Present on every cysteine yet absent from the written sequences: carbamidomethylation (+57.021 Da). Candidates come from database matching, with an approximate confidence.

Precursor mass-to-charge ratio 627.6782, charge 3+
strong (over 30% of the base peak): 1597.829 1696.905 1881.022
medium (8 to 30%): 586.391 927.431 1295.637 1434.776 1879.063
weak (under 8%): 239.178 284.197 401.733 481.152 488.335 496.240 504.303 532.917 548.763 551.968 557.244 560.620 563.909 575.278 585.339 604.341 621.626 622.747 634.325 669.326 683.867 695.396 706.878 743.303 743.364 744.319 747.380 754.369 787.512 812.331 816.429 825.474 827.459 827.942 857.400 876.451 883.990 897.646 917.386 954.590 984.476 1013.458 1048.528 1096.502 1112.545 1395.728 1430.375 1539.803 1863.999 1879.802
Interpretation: no reliable match
Precursor neutral mass: 1880.013 Da

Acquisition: The sample was sourced from Mus musculus. The sample: material: kidney. Digestion: trypsin. Instrument | timsTOF Pro. Where isotope peaks gave a fragment's charge, it was converted to its singly charged m/z.